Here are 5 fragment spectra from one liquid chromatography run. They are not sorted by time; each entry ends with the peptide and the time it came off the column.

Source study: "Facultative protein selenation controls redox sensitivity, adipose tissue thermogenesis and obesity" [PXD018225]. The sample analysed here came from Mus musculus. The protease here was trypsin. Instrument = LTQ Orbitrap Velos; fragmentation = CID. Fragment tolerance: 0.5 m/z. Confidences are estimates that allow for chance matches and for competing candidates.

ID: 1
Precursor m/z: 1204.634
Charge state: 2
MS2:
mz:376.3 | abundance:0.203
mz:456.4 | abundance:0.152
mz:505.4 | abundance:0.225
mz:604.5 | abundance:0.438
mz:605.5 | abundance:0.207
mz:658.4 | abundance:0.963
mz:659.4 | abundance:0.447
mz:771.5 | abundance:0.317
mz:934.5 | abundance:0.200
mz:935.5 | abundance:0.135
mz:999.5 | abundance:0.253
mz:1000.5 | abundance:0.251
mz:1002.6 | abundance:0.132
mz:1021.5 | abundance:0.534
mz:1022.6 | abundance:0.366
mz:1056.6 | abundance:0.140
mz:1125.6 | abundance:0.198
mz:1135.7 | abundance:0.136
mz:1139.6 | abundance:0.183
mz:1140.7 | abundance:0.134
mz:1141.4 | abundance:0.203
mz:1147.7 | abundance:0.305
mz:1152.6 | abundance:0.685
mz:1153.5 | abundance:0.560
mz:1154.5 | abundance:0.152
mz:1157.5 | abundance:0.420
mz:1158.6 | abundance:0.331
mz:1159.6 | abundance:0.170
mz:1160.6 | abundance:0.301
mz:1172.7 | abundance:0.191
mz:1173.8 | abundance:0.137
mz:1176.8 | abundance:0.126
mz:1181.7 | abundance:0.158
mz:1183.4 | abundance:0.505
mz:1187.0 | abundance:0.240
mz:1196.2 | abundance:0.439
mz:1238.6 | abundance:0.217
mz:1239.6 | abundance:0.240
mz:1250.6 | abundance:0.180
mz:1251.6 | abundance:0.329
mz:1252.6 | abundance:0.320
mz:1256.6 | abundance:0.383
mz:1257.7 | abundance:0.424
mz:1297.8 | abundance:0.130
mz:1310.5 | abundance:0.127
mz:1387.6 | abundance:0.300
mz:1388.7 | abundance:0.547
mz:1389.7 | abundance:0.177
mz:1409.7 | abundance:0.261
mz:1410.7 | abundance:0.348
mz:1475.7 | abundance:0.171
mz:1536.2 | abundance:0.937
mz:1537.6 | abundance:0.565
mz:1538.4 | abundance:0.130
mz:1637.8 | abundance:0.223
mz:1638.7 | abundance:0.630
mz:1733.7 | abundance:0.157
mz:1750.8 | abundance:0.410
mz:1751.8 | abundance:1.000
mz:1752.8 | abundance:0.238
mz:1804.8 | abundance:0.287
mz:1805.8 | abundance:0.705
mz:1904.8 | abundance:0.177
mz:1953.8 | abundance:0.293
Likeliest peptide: (tmt)-LLSDLC(nem)GTVMSTNDVEK(tmt)
Reliability: 0.99
Assignments: y1 (376.3), b2 (456.4), y2 (505.4), y3 (604.5), y3 isotope (605.5), b4 (658.4), b4 isotope (659.4), b5 (771.5), y6 (934.5), y6 isotope (935.5), b6 (999.5), y7 (1021.5), y7 isotope (1022.6), b7 (1056.6), b8-H2O (1139.6), b8-H2O isotope (1140.7), y8 (1152.6), y8 isotope (1153.5), b8 (1157.5), b8 isotope (1158.6), b9-H2O (1238.6), y9 (1251.6), y9 isotope (1252.6), b9 (1256.6), b10 (1387.6), y11 (1409.7), y12 (1637.8), y13-NH3 (1733.7), y13 (1750.8), b14 (1804.8)
tR = 113.6 min

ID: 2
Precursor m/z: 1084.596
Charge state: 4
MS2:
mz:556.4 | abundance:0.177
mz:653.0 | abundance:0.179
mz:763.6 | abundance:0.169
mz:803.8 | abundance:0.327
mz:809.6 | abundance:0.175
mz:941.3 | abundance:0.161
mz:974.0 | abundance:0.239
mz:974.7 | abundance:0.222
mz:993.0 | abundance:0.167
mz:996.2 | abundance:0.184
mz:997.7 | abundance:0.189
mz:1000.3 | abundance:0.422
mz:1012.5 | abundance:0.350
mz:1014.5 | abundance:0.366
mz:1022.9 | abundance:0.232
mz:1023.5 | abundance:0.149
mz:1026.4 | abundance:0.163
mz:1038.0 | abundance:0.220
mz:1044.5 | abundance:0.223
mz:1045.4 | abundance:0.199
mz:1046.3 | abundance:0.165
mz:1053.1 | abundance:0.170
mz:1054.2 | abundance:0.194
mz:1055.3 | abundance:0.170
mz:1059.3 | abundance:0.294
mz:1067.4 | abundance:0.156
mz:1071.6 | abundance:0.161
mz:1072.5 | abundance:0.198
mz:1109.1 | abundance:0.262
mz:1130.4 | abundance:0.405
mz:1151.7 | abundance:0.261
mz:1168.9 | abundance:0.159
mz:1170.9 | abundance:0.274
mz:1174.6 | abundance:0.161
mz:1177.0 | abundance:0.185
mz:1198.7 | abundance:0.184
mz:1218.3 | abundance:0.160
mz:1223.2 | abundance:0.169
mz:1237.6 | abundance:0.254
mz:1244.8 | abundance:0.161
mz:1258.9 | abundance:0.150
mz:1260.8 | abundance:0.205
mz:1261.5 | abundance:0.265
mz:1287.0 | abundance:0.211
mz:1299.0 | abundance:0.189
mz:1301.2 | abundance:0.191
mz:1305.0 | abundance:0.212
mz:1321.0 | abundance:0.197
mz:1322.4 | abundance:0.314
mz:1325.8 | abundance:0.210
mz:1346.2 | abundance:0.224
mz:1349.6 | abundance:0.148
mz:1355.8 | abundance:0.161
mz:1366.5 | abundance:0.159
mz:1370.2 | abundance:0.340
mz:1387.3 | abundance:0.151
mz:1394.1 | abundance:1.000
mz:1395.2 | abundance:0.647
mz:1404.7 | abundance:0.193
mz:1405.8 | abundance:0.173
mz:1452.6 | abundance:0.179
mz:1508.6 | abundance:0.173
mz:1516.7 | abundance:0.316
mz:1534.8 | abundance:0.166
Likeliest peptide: (tmt)-AAALATVNAWAEQTGMK(tmt)EWLEGEDLSEELK(tmt)K(tmt)
Reliability: 0.99
Assignments: b4 (556.4), y7^2+ (653.0), y10^2+ (803.8), b7-H2O (809.6), b9 (1012.5), b18^2+ (1151.7), b10 (1198.7), b19^2+ (1244.8), y15^2+ or y27^3+ (1260.8), b20^2+ (1301.2), y7 (1305.0), b30^3+ (1321.0), y29^3+ (1322.4), b22^2+ (1394.1), b24^2+ (1516.7)
tR = 136.5 min

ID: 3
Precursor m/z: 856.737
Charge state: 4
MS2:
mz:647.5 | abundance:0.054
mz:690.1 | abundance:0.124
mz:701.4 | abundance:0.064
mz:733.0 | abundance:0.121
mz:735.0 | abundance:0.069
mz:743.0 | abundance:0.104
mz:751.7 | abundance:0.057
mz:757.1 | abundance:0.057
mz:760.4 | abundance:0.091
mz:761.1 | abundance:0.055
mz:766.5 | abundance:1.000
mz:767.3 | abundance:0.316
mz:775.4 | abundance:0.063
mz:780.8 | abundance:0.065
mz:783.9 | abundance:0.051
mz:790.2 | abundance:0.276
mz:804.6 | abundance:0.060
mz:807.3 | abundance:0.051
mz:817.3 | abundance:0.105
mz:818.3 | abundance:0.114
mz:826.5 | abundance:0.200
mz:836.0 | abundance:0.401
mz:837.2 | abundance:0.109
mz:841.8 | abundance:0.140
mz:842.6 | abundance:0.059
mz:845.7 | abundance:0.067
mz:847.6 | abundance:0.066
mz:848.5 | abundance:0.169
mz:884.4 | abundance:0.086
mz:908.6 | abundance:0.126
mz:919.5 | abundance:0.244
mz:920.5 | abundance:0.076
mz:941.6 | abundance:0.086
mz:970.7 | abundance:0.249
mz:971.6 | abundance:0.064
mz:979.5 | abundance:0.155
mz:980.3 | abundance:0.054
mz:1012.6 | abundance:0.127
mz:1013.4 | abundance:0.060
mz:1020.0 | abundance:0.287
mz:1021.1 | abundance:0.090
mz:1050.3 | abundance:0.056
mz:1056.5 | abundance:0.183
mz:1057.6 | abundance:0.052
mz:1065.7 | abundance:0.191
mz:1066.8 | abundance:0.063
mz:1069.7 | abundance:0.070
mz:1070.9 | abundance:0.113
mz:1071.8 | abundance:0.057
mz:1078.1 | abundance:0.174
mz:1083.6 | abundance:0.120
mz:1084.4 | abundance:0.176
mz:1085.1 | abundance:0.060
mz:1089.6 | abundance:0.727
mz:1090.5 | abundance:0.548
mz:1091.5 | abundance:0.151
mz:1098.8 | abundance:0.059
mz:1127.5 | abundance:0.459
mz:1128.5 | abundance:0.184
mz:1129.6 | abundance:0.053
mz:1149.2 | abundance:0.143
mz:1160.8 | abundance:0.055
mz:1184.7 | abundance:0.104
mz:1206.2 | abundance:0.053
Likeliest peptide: (tmt)-HFQLEQDK(tmt)PK(tmt)EQTAHAFVNVLTR
Reliability: 0.99
Assignments: y6 (701.4), b8^2+ (743.0), b13^3+ or y16^3+ (766.5), b15^3+ (836.0), y7 (848.5), b5 (884.4), y8 (919.5), y8 isotope (920.5), y15^2+ (970.7), b6 or b20^3+ (1012.6), y22^3+ (1020.0), y9 (1056.5), y9 isotope (1057.6), b12-H2O^2+ (1089.6), b12^2+ (1098.8), y10 or b7 (1127.5), y16^2+ or b13^2+ (1149.2), b14^2+ (1184.7)
tR = 39.5 min

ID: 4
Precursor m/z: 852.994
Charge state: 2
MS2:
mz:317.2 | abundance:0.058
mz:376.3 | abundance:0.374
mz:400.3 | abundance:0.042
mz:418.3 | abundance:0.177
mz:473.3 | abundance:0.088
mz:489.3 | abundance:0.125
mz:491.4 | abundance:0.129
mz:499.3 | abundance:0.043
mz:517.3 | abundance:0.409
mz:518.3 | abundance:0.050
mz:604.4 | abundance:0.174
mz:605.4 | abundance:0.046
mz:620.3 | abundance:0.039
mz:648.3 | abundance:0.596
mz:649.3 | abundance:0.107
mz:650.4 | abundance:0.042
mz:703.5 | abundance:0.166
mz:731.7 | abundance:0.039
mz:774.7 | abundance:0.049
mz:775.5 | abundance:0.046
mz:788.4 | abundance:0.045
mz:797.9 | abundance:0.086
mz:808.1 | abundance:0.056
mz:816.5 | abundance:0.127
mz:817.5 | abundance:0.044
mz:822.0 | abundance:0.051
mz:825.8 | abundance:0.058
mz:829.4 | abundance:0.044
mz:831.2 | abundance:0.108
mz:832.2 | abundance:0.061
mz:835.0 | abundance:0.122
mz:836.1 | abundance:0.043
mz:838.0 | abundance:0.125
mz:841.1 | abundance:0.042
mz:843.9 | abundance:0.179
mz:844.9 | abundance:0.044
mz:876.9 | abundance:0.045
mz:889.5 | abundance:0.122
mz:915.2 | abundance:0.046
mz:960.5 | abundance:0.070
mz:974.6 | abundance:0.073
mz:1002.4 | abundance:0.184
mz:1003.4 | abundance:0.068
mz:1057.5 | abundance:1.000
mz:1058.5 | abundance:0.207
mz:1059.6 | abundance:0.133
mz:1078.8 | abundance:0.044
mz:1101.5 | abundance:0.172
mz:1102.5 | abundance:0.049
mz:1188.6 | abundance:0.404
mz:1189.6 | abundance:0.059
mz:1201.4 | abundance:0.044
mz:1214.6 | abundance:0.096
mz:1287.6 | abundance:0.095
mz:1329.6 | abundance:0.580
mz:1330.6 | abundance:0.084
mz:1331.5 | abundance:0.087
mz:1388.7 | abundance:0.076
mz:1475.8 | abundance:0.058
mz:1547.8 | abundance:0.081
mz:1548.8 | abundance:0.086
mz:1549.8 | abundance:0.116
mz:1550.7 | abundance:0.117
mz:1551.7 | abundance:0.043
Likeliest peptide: (tmt)-STVMPAWVIDK(tmt)
Reliability: 0.99
Assignments: b1 (317.2), y1 (376.3), b2-H2O (400.3), b2 (418.3), y2-H2O (473.3), a3 (489.3), y2 (491.4), b3-H2O (499.3), b3 (517.3), b3 isotope (518.3), y3 (604.4), y3 isotope (605.4), a4 (620.3), b4 (648.3), b4 isotope (649.3), y4 (703.5), a6 (788.4), b6 (816.5), b6 isotope (817.5), parent-H2O^2+ (843.9), y5 (889.5), y6 (960.5), a7 (974.6), b7 (1002.4), b7 isotope (1003.4), y7 (1057.5), y7 isotope (1058.5), b8 (1101.5), b8 isotope (1102.5), y8 (1188.6), y8 isotope (1189.6), b9 (1214.6), y9 (1287.6), b10 (1329.6), b10 isotope (1330.6), y10 (1388.7)
tR = 70.7 min

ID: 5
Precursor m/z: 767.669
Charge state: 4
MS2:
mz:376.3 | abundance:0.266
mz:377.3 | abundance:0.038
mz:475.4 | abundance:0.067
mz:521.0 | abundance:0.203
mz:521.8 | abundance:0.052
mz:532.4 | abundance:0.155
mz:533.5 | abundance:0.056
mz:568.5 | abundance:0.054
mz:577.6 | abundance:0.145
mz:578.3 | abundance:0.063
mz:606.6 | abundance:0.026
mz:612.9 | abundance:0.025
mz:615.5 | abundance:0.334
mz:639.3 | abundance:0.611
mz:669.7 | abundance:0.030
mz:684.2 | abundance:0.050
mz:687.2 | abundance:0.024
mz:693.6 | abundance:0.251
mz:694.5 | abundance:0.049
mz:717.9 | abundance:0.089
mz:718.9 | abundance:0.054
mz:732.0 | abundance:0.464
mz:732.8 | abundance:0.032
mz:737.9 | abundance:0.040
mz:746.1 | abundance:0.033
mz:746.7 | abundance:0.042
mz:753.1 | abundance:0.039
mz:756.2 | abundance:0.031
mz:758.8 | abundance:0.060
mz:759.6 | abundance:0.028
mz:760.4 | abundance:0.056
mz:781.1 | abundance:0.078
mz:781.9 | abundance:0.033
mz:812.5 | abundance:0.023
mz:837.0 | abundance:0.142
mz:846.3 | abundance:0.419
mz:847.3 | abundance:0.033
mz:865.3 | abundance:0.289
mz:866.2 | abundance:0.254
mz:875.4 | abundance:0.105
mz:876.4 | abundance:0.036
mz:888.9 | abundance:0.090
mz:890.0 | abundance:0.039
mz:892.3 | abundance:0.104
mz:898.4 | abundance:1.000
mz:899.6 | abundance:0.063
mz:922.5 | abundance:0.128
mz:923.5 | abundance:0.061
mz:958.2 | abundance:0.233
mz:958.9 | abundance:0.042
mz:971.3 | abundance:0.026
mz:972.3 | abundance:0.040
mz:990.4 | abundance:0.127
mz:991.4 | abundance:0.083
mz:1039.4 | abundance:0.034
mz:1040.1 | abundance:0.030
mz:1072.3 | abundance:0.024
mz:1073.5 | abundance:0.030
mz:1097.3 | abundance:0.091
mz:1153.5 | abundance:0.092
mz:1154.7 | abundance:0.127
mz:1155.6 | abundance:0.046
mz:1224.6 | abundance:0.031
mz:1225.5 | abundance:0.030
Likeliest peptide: (tmt)-GK(tmt)DK(tmt)EAEDGIIAYDDC(nem)GVK(tmt)
Reliability: 0.99
Assignments: y1 (376.3), y1 isotope (377.3), y2 (475.4), y3 (532.4), y3 isotope (533.5), b10^3+ or y7^2+ (577.6), b11^3+ (615.5), b12^3+ (639.3), b13^3+ (693.6), b14^3+ (732.0), y4 (760.4), b8^2+ (781.1), b16^3+ (846.3), b17^3+ (865.3), y5 (875.4), b18^3+ (898.4), b11^2+ (922.5), b12^2+ (958.2), y6 (990.4), y6 isotope (991.4), b14^2+ (1097.3), y7 (1153.5), b15^2+ (1154.7), y8 (1224.6), y8 isotope (1225.5)
tR = 38.5 min